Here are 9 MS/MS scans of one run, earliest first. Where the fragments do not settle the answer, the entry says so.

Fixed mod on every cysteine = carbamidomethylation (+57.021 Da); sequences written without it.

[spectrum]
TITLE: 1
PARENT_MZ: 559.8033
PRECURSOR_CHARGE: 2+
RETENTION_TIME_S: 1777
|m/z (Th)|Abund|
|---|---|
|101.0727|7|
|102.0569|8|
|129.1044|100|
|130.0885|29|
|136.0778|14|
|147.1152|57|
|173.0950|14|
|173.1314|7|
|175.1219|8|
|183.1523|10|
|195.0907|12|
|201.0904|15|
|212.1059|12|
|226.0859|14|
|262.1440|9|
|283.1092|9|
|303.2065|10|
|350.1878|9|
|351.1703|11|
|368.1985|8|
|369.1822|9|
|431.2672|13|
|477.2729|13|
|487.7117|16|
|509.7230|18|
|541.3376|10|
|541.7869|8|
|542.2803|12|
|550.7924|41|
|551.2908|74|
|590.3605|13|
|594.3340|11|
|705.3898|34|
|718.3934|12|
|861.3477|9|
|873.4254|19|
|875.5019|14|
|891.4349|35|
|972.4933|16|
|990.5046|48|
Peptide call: KVD(-h2o)EAYGAGVK (0.60) or KVDE(-h2o)AYGAGVK (0.30)
The peaks do not settle the modification site.
From protein: Phosphoglycerate kinase (pgk, A0A1D2KJJ8) | Residues: 90-100 | Species: Brochothrix thermosphacta
Assignments for the leading candidate:
  102.0569 E immonium
  129.1044 y1-H2O
  130.0885 y1-NH3
  136.0778 Y immonium
  147.1152 y1
  173.0950 EA-CO internal
  201.0904 EA internal
  303.2065 y3
  431.2672 y5
  551.2908 precursor-NH3++
  594.3340 y6
  873.4254 b9
  891.4349 y9
  972.4933 b10
  990.5046 y10

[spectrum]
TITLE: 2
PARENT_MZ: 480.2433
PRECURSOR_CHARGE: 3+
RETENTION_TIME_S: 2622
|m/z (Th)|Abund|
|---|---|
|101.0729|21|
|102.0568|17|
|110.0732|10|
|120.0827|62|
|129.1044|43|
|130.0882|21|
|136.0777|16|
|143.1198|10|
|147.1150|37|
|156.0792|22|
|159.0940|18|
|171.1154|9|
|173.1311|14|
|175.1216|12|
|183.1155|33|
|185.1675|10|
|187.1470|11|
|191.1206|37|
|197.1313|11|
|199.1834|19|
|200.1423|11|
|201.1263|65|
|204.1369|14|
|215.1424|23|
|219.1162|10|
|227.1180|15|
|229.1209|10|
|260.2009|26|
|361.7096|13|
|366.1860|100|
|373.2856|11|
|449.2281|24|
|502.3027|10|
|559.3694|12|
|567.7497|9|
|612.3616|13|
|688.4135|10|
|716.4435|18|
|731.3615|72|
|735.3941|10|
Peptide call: TKEM(ox)DEEWLLK via the M+1 peak (0.99)
PTMs: oxidation on M4 | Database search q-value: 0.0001 | From protein: Pyruvate dehydrogenase E1 component subunit alpha (pdhA, A0A1D2LH44) | Residues: 286-296 | Species: Brochothrix thermosphacta
Assignments:
  102.0568 E immonium
  129.1044 y1-H2O
  130.0882 y1-NH3
  147.1150 y1
  159.0940 W immonium
  187.1470 y3++
  260.2009 y2
  373.2856 y3
  559.3694 y4
  688.4135 y5

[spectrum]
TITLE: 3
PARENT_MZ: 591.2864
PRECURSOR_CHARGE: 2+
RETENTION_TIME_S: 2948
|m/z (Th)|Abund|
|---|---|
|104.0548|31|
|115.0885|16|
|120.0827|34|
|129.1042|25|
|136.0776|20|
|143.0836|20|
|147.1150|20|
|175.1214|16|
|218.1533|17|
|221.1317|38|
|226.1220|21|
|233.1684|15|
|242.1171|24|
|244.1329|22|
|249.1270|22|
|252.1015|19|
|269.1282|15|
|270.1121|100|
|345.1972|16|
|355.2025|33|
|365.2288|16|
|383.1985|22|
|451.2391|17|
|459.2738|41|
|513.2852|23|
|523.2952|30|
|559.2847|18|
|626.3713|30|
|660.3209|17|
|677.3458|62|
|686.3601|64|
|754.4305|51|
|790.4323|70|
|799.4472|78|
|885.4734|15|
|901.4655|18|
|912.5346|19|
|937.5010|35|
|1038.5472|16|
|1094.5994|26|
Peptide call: RNEILQM(ox)MM (0.35) or RNEILQMM(ox)M (0.05)
The peaks do not settle the modification site.
Assignments for the leading candidate:
  104.0548 M immonium
  451.2391 b7++
  513.2852 b4
  559.2847 precursor-CH4SO++
  626.3713 b5
  754.4305 b6
  901.4655 b7

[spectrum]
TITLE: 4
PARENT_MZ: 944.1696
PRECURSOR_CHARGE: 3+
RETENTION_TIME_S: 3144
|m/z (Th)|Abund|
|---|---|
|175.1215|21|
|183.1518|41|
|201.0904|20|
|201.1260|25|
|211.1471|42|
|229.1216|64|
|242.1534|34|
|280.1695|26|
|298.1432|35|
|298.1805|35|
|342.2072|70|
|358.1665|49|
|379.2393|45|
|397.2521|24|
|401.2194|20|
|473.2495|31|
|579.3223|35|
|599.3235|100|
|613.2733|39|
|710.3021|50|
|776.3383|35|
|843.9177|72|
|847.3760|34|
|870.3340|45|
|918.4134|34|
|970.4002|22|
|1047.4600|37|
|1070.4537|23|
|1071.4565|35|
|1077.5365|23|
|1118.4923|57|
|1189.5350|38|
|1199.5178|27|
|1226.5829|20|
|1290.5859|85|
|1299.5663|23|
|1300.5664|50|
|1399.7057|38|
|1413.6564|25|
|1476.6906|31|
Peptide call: unassigned

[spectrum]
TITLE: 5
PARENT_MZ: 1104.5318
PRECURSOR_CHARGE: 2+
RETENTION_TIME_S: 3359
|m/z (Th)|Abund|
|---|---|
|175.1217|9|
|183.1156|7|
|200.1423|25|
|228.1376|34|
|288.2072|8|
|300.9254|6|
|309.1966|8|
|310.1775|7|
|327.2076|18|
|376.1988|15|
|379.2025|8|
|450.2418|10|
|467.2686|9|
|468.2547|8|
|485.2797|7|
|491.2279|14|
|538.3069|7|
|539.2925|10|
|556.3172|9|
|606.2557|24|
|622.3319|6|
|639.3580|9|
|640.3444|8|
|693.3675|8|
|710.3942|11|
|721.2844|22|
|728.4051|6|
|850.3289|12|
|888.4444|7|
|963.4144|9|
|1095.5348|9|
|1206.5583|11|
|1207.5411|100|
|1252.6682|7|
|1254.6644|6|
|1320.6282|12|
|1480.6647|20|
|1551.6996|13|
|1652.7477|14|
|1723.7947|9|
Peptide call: QVVSAATACIPFLEN(deam)DDSNR (0.99)
PTMs: deamidation on N15 | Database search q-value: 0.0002 | From protein: DNA-directed RNA polymerase subunit beta (rpoB, A0A1D2JV75) | Residues: 615-634 | Species: Brochothrix thermosphacta
Assignments:
  175.1217 y1
  200.1423 a2
  228.1376 b2
  309.1966 b3-H2O
  310.1775 b3-NH3
  327.2076 b3
  376.1988 y3
  467.2686 b5-H2O
  468.2547 b5-NH3
  485.2797 b5
  491.2279 y4
  538.3069 b6-H2O
  539.2925 b6-NH3
  556.3172 b6
  606.2557 y5
  639.3580 b7-H2O
  640.3444 b7-NH3
  710.3942 b8-H2O
  721.2844 y6
  728.4051 b8
  850.3289 y7
  888.4444 b9
  963.4144 y8
  1095.5348 precursor-H2O++
  1207.5411 y10
  1320.6282 y11
  1480.6647 y12
  1551.6996 y13
  1652.7477 y14
  1723.7947 y15

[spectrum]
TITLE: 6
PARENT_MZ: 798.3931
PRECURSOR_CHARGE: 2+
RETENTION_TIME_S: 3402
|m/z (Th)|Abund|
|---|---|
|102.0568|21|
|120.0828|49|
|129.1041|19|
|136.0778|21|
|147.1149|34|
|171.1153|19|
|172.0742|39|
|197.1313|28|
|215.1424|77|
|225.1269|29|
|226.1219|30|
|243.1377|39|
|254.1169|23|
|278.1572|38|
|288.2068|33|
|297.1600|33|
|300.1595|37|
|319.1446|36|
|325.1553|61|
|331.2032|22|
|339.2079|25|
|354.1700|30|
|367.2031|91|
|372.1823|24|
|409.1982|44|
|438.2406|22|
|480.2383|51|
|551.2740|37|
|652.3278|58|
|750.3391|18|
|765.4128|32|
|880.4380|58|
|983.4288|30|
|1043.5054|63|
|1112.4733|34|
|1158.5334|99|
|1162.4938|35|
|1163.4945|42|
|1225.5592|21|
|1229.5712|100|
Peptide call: D(-h2o)GVIADYDITAAMMK (0.85)
PTMs: dehydration on D1 | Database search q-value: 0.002 | From protein: Cell shape-determining protein MreB (mreB, A0A1D2KDI7) | Residues: 70-84 | Species: Brochothrix thermosphacta
Assignments:
  129.1041 y1-H2O
  136.0778 Y immonium
  147.1149 y1
  197.1313 IT-H2O internal
  215.1424 IT internal
  226.1219 a3
  254.1169 b3
  278.1572 y2
  300.1595 IAD internal
  339.2079 a4
  367.2031 b4
  409.1982 y3
  438.2406 b5
  480.2383 y4
  551.2740 y5
  652.3278 y6
  765.4128 y7
  880.4380 y8
  1043.5054 y9
  1158.5334 y10
  1229.5712 y11

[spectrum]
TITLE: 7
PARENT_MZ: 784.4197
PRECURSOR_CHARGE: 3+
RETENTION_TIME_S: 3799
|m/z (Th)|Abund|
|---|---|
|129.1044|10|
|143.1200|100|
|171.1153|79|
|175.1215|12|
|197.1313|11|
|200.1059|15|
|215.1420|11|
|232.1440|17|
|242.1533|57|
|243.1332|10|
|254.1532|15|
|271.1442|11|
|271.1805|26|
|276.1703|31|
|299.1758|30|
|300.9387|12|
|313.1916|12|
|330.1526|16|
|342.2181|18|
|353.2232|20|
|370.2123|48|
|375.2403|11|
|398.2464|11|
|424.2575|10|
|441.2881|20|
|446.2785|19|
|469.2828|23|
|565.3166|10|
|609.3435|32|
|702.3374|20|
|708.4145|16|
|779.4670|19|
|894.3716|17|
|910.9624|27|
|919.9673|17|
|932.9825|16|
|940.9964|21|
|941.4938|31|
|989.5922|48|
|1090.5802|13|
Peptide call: AVAAGVPGVVVDGMDPLAVYAVTR plus an aluminium ion in place of three protons (+23.958 Da), site not determined (0.90)
From protein: Pyruvate dehydrogenase E1 component subunit alpha (pdhA, A0A1D2LH44) | Residues: 226-249 | Species: Brochothrix thermosphacta
Assignments:
  143.1200 a2
  171.1153 b2
  175.1215 y1
  197.1313 VP internal
  200.1059 AAG internal
  242.1533 b3
  254.1532 GVP internal
  276.1703 y2
  299.1758 VAAG internal
  313.1916 b4
  342.2181 a5
  353.2232 VPGV internal
  370.2123 b5
  375.2403 y3
  441.2881 a6
  446.2785 y4
  469.2828 b6
  609.3435 y5
  708.4145 y6
  932.9825 y18-H2O++
  989.5922 y9

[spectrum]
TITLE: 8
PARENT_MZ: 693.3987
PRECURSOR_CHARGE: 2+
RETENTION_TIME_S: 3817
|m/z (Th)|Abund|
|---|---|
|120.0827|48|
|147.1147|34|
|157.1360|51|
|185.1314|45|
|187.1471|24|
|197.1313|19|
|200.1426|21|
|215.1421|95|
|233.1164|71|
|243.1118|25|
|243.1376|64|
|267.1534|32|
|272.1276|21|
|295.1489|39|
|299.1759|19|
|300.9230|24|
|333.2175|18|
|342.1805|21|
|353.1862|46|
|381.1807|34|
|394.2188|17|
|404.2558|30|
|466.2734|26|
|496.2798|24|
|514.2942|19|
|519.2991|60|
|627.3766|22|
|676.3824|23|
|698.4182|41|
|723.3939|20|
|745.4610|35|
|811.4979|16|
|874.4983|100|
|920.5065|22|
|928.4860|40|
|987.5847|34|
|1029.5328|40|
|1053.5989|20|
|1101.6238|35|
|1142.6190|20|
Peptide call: LASLELAIQNVVD via the M+1 peak (0.99)
PTMs: none | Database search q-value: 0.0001 | From protein: Phosphotransacetylase (BTBSAS_100103, A0A291BVQ7) | Residues: 270-282 | Species: Brochothrix thermosphacta
Assignments:
  157.1360 a2
  185.1314 b2
  233.1164 y2
  342.1805 QNV internal
  496.2798 b5-H2O
  514.2942 b5
  627.3766 b6
  698.4182 b7
  811.4979 b8
  1053.5989 b10

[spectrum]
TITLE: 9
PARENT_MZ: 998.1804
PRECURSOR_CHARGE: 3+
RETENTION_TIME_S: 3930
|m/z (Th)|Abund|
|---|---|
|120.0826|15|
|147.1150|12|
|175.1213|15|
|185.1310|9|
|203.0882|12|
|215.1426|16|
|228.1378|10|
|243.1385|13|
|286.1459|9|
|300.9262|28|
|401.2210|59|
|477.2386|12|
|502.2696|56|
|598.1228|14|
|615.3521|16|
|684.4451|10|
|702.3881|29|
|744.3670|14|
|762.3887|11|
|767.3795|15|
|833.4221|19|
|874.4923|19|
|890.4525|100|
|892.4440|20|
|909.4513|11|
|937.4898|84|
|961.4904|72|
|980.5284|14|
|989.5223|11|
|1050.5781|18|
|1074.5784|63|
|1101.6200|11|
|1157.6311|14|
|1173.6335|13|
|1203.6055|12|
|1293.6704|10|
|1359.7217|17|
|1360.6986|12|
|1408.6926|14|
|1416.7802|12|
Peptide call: SVGFNSAVQALESNQVDAVIAGMSITPER via the M+2 peak (0.40) or SVGFNSAVQALESN(deam)QVDAVIAGMSITPER via the M+1 peak (0.30) or SVGFNSAVQALESNQ(deam)VDAVIAGMSITPER via the M+1 peak (0.10) or SVGFNSAVQ(deam)ALESNQVDAVIAGMSITPER via the M+1 peak (0.05)
The 1 Da shift has two readings: isotope or deamidation.
From protein: Glutamine ABC transporter substrate-binding protein GlnH (BTBSAS_90038, A0A1D2L6T5) | Residues: 313-341 | Species: Brochothrix thermosphacta
Assignments for the leading candidate:
  120.0826 F immonium
  175.1213 y1
  185.1310 AL internal
  215.1426 IT internal
  228.1378 VQ internal
  243.1385 LE internal
  286.1459 VDA internal
  401.2210 y3
  502.2696 y4
  615.3521 y5
  702.3881 y6
  744.3670 b8-H2O
  762.3887 b8
  833.4221 y7
  890.4525 b9
  961.4904 b10
  1074.5784 b11
  1173.6335 y11
  1203.6055 b12
  1359.7217 y13

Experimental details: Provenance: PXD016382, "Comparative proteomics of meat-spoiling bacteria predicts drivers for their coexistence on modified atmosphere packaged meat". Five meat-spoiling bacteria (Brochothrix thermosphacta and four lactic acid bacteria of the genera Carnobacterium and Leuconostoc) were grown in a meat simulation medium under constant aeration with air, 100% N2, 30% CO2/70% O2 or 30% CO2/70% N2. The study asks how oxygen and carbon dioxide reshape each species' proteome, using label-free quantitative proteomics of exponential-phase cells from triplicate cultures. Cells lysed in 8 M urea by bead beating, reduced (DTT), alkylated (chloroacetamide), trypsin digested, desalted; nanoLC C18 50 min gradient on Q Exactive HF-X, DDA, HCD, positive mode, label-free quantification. Experimental condition: material: bacterial cells; medium: meat simulation medium; time: exponential growth phase. The digestion used trypsin. The fragmentation method was HCD, and the measurements were made on Q Exactive HF-X.